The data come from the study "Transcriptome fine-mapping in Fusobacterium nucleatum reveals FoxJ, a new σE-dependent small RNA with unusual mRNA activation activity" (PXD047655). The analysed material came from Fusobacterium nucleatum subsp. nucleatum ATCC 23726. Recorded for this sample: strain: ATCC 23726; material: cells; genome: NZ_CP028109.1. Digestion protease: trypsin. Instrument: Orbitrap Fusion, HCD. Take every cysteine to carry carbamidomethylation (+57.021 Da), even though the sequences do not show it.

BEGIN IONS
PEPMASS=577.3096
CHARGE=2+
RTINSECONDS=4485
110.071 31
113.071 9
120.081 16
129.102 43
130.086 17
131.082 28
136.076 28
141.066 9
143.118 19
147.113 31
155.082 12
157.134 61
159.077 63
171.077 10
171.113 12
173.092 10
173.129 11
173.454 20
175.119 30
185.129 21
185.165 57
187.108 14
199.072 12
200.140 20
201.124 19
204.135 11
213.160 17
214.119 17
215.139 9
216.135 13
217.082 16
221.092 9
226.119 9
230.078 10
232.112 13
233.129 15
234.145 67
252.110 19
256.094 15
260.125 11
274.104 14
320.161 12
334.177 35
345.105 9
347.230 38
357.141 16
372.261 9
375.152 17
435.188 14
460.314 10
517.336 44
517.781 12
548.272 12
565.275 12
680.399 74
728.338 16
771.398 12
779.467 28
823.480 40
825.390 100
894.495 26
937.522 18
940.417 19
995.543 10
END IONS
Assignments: 147.113 y1, 234.145 y2, 347.230 y3, 460.314 y4, 517.336 y5, 680.399 y6, 779.467 y7, 894.495 y8, 995.543 y9, 159.077 b2, 260.125 b3, 375.152 b4, 129.102 y1-H2O, 130.086 y1-NH3, 216.135 y2-H2O, 517.781 y10-H2O++, 141.066 b2-H2O, 357.141 b4-H2O, 131.082 a2, 256.094 int. GTD-H2O, 274.104 int. GTD, 320.161 int. VYG, 334.177 int. YGL, 435.188 int. DVYG, 136.076 immonium Y
Suggested sequence: TGTDVYGLISK
Estimated confidence: 0.99
Modifications: none
Calculated mass: 1152.6027 Da
Precursor mass error: +1.7 ppm
Share of listed intensity explained: 46%
Backbone bonds with an ion: 9 of 10
Source protein: Biotin synthase (bioB, Q8REU0)
Residues: 116-126
Organism: Fusobacterium nucleatum